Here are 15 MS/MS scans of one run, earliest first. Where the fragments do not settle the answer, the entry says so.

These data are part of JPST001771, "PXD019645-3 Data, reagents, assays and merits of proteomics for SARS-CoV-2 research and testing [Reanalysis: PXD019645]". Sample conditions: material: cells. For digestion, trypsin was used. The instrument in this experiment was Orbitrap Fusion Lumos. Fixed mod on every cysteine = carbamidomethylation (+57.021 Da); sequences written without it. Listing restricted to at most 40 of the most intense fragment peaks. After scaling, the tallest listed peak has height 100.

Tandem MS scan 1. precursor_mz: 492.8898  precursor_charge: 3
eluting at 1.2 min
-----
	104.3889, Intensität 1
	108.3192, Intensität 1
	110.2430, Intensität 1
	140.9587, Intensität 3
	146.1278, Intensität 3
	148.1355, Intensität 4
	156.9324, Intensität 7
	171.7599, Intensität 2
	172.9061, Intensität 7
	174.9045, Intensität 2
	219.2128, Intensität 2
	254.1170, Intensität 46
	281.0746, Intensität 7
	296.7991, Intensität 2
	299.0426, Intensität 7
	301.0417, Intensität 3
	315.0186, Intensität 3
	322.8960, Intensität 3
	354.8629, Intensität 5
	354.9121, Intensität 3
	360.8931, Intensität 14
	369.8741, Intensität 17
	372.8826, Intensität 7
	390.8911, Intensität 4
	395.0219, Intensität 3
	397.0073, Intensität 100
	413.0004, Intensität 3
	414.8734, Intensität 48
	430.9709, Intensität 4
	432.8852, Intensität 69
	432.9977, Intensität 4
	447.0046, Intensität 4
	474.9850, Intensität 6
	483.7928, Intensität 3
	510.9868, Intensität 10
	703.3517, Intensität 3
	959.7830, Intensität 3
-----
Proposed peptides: no confident match

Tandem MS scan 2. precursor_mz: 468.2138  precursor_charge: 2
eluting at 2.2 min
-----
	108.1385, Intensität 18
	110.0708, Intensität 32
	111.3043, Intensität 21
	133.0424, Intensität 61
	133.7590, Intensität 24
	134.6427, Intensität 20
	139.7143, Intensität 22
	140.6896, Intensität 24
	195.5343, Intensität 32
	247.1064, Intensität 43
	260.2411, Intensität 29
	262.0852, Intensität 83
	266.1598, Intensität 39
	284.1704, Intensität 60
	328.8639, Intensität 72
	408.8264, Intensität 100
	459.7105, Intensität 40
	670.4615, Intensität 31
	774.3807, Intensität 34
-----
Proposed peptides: unassigned

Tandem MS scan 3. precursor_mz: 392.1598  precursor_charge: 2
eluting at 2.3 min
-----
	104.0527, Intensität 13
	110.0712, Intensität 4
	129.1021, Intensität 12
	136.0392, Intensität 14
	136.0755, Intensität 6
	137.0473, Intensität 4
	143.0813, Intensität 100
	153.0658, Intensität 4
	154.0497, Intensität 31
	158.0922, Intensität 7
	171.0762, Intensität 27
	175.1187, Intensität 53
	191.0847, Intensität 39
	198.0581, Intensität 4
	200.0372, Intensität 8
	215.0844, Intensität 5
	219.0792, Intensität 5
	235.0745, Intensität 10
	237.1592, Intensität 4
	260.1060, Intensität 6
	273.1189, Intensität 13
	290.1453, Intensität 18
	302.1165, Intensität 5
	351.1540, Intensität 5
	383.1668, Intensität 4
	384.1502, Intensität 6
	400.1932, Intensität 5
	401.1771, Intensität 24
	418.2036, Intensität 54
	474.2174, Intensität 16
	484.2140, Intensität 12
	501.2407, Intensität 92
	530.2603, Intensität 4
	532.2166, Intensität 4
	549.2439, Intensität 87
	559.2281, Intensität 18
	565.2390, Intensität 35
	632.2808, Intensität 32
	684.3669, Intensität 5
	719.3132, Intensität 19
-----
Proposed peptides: no peptide assigned

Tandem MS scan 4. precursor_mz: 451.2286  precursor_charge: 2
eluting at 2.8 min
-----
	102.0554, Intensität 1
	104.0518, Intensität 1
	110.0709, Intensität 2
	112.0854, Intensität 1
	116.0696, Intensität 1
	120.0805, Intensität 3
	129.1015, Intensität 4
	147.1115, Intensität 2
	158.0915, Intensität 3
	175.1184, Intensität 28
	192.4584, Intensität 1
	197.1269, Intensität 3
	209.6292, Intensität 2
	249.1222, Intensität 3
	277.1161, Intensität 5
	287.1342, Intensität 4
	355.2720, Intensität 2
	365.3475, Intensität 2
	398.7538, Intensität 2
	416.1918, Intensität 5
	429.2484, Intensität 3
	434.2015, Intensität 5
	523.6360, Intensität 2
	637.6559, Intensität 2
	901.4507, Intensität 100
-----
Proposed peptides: not identified

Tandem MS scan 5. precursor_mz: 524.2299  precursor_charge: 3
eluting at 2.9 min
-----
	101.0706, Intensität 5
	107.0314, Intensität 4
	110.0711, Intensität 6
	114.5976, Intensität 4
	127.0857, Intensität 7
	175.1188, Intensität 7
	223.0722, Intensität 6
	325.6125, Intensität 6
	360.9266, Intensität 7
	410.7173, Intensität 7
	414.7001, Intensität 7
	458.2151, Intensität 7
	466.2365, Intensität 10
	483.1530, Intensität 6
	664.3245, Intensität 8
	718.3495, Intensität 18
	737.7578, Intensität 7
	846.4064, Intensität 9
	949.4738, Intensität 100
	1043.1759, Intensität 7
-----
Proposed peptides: unassigned

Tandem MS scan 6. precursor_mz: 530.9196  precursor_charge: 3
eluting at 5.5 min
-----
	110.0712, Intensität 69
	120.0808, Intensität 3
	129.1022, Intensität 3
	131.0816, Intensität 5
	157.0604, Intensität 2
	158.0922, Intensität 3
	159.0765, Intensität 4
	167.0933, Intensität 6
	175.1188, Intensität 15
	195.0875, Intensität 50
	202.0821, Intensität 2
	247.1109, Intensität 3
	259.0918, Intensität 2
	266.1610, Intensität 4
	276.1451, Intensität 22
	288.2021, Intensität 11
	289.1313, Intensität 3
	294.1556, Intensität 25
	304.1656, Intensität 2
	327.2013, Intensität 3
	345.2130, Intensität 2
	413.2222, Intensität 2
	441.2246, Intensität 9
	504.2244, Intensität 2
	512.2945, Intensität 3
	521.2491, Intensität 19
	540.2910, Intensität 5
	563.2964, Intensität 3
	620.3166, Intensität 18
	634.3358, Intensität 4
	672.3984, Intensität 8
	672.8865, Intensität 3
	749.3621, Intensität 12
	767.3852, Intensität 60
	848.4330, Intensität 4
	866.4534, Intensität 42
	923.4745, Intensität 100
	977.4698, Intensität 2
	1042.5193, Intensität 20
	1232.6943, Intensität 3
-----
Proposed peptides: unidentified

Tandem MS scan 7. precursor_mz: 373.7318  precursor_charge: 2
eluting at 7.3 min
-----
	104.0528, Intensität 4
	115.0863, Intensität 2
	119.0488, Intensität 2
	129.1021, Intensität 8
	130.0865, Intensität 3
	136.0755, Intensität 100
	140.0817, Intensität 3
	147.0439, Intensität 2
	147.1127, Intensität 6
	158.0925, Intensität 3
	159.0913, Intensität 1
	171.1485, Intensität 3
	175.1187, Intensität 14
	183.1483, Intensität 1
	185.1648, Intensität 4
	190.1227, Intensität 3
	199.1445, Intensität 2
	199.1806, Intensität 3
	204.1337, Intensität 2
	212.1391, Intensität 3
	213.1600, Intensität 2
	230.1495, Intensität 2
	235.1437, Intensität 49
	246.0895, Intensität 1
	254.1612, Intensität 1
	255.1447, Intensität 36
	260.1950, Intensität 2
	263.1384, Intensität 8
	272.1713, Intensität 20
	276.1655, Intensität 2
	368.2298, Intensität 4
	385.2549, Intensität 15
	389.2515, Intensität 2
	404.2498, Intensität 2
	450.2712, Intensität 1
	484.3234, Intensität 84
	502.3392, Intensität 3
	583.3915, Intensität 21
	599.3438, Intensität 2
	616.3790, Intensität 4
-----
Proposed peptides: not identified

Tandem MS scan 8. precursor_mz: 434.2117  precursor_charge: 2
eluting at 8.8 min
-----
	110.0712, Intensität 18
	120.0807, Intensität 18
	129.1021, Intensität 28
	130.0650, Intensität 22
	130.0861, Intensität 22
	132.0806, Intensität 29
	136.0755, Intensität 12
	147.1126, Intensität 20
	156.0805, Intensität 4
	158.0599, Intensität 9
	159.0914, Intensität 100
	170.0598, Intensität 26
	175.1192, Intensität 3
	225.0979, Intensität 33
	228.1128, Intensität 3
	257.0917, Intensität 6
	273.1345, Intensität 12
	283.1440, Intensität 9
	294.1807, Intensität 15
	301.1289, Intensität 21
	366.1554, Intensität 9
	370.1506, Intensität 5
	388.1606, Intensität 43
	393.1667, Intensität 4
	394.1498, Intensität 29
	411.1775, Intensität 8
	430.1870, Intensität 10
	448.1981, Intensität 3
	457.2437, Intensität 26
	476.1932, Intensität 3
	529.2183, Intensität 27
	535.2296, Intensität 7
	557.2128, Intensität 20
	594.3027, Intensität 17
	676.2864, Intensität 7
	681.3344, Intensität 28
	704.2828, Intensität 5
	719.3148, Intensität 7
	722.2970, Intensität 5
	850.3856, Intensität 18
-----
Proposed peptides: not identified

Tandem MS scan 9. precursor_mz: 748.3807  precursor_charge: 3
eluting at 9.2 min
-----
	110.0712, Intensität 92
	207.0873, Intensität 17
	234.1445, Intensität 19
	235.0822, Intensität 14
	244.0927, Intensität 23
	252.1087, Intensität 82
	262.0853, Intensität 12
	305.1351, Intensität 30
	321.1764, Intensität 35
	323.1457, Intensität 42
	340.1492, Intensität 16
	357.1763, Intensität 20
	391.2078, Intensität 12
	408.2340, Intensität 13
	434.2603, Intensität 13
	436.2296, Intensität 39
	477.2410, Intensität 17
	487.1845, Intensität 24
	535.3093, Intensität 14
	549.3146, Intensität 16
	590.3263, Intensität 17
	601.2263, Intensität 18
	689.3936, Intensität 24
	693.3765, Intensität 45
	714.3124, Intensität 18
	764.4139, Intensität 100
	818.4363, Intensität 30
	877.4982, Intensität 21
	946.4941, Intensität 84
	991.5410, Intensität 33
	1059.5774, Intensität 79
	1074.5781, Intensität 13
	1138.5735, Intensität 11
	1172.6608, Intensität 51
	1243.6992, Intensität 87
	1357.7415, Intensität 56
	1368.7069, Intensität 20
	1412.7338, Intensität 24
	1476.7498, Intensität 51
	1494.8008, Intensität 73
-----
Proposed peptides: no reliable match
Several fragments fit a peptide of similar m/z: QDLM[+15.9949]NIAGTTLSSK (2+), giving 234.1445 y2 | 244.0927 b2 | 321.1764 y3 | 357.1763 b3 | 434.2603 y4 | 535.3093 y5 | 693.3765 y7 | 764.4139 y8 | 877.4982 y9 | 991.5410 y10 | 1138.5735 y11

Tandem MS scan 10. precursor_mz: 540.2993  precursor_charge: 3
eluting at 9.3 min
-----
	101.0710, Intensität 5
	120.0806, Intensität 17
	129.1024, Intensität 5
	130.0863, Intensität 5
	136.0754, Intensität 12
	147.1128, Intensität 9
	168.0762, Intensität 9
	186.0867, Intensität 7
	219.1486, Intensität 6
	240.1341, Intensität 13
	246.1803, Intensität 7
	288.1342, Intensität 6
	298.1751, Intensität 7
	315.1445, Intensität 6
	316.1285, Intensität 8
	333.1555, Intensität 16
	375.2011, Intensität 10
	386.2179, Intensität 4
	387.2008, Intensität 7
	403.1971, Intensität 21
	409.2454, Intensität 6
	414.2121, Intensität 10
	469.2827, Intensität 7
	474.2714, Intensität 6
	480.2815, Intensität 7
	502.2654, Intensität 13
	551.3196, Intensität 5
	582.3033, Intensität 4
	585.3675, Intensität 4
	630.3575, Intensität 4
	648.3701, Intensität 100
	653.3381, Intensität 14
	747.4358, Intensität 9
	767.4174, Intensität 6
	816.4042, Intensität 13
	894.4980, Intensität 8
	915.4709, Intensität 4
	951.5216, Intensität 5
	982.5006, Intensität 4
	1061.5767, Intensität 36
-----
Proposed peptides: no peptide assigned

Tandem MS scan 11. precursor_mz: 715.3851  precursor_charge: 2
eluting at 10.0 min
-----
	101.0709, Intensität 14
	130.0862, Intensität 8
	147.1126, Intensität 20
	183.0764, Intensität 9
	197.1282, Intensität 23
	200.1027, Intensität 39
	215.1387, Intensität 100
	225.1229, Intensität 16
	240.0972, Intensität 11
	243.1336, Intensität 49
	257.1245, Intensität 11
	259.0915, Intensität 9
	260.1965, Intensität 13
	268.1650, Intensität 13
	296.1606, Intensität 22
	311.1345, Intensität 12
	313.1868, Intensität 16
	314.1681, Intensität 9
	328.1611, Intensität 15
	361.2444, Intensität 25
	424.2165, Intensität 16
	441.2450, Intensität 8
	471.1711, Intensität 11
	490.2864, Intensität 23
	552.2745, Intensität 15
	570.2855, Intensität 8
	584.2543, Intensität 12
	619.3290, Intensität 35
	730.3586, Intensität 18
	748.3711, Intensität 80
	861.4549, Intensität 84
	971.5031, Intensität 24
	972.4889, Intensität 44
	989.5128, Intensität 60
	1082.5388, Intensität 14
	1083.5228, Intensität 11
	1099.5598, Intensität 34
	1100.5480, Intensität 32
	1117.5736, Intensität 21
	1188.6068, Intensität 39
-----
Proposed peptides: no peptide assigned

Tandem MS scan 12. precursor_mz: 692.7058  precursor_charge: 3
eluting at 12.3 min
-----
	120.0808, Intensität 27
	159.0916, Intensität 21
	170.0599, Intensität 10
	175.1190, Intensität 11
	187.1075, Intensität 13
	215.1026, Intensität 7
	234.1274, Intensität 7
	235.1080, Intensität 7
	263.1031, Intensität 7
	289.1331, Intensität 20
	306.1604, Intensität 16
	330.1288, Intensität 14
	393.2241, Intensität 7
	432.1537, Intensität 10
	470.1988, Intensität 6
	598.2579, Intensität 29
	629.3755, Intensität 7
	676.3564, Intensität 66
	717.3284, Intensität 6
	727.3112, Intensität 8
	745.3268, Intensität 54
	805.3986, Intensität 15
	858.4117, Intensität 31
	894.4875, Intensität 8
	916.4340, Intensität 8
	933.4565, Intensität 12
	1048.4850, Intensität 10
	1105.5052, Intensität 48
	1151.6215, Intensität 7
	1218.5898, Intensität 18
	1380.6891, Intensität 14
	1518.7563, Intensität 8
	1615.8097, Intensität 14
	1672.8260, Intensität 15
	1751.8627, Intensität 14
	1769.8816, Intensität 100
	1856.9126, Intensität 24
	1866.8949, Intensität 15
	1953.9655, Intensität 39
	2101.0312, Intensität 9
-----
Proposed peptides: unidentified

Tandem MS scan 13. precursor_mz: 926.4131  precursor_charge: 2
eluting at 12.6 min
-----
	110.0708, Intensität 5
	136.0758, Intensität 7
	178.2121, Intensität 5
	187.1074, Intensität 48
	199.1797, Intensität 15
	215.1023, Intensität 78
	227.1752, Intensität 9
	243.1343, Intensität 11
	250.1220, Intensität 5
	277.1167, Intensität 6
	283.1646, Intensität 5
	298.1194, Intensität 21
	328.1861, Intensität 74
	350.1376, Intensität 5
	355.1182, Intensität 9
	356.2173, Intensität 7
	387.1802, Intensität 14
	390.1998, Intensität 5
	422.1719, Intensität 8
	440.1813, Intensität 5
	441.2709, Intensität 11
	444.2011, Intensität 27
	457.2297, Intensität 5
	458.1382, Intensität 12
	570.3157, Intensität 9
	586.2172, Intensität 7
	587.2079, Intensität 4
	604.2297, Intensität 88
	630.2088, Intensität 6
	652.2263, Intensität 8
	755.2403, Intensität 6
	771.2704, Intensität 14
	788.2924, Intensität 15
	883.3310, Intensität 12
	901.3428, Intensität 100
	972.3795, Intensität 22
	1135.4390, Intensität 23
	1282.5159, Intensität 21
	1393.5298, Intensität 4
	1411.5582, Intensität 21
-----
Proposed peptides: unidentified

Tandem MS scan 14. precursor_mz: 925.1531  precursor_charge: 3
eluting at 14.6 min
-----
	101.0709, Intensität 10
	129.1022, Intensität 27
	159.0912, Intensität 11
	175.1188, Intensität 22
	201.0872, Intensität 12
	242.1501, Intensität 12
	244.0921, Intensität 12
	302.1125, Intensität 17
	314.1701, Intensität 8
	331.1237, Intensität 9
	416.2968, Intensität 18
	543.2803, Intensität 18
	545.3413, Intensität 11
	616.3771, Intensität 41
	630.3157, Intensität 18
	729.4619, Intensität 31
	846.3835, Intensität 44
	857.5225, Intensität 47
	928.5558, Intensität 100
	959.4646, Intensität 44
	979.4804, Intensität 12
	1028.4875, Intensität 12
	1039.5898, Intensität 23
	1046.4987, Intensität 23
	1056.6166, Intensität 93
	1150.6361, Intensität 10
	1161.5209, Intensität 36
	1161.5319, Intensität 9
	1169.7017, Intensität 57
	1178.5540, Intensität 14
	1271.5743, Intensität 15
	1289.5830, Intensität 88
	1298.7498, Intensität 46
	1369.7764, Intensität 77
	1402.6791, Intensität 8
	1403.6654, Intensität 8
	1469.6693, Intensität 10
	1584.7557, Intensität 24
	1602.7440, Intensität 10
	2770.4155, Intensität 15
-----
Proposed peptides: no reliable match

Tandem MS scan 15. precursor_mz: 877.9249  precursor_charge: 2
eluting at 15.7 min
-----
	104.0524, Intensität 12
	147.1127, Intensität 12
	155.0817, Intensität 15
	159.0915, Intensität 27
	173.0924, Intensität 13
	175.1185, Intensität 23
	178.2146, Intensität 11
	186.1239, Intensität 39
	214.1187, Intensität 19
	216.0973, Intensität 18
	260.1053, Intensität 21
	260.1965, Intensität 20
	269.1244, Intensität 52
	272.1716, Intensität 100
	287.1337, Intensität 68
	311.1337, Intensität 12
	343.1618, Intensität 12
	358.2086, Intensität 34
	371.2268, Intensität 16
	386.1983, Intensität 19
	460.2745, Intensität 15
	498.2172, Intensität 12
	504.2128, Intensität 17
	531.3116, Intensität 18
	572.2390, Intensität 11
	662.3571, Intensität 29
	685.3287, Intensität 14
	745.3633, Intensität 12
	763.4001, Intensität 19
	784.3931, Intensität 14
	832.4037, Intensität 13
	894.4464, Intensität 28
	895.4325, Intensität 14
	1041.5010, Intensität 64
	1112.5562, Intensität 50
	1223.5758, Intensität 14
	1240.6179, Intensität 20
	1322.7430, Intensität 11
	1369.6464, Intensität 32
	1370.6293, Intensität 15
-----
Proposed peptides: unknown